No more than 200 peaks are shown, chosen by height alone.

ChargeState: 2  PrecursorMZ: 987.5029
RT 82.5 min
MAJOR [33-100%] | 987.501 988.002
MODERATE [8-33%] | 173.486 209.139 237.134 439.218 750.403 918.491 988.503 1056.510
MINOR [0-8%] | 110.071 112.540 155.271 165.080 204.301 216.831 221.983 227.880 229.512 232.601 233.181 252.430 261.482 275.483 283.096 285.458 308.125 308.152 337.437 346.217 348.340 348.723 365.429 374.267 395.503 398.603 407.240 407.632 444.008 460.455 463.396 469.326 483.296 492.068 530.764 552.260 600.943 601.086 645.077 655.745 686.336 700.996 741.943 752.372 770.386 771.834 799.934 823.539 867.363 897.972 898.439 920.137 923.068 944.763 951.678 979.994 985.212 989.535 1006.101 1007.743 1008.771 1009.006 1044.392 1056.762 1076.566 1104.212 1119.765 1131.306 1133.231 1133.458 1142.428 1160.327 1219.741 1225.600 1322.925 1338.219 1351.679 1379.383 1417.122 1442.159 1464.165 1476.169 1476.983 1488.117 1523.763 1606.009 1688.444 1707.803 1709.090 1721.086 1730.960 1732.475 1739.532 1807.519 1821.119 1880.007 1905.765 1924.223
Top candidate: HVGIDTFGASAPAPTLYEK, probability 99%
PTMs: none
Formula: C90H136N22O28
Calculated monoisotopic mass: 1972.9894 Da
Error: +0.9 ppm
Bond coverage: 9 of 18
Observed mass: 1972.991 Da
Fragment annotation:
- parent^2 13C, 988.002
- parent^2, 987.501
- b2, 237.134
- y6, 750.403
- parent^2 13C2, 988.503
- a2, 209.139
- b11, 1056.510
- y3, 439.218
- y8, 918.491
- immonium H, 110.071
- b7-H2O, 752.372
- y9, 989.535
- b4, 407.240
- b7, 770.386
- y10, 1076.566
- b9, 898.439
- y13, 1351.679

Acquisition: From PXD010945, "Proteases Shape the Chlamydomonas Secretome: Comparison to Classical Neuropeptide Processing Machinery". Organism: Chlamydomonas reinhardtii. Conditions of this sample: material: soluble secretome of mating gametes; extract: SDS-PAGE gel slice, tryptic digest. The protease here was trypsin. MS instrument: Orbitrap Fusion.